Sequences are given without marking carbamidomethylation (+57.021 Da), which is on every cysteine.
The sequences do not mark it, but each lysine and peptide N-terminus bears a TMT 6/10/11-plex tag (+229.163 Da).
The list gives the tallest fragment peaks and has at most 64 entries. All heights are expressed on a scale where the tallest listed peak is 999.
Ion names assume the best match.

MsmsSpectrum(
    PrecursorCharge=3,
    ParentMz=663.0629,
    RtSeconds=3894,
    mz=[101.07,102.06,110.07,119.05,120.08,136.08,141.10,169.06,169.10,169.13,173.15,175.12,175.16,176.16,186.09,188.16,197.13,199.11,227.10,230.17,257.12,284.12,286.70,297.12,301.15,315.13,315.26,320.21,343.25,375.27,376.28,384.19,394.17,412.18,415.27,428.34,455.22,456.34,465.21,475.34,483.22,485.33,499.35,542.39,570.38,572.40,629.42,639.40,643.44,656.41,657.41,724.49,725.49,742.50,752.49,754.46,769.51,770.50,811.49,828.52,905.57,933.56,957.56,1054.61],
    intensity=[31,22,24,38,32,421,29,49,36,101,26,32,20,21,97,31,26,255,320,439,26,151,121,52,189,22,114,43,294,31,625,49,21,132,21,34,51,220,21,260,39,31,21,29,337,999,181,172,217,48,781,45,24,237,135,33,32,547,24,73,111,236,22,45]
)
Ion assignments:
376.28: y1+ +K
475.34: y2+ +V
572.40: y3+ +P
286.70: y3++
643.44: y4+ +A
828.52: y6+ +GQ
957.56: y7+ +E
1054.61: y8+ +P
343.25: b1+ +L
456.34: b2+ +I
570.38: b3+ +N
657.41: b4+ +S
770.50: b5+ +L
933.56: b6+ +Y
754.46: y5-NH3+
811.49: y6-NH3+
639.40: b4-H2O+
752.49: b5-H2O+
315.26: a1+
428.34: a2+
542.39: a3+
629.42: a4+
742.50: a5+
905.57: a6+
141.10: AP-CO internal
169.10: AP internal
169.13: PV-CO internal
186.09: GQ internal
197.13: PV internal
199.11: PE-CO internal
227.10: PE internal
257.12: GQA internal
284.12: PEG internal
297.12: EGQ-H2O internal
315.13: EGQ internal
412.18: PEGQ internal
483.22: PEGQA internal
101.07: imm. Q
102.06: imm. E
136.08: imm. Y
230.17: cleaved tag
Match: LINSLYPEGQAPVK (prob. 0.99)
Modified residues: only the fixed ones; Molecular formula: C86[13C]8H153N19[15N]2O25; Monoisotopic mass: 1986.1556 Da; Share of listed intensity explained: 90%; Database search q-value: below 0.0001; Protein match: Transgelin-2 (Tagln2, Q9WVA4); Residues: 65-78; Protein's organism: Mus musculus

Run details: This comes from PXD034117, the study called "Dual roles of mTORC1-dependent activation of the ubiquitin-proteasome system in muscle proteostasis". The sample under study is from Mus musculus. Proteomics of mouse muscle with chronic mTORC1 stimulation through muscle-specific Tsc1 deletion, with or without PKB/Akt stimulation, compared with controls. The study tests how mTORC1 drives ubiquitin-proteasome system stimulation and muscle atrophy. Recorded for this sample: material: skeletal muscle. Proteins were proteolysed with trypsin. Acquisition instrument: Q Exactive HF.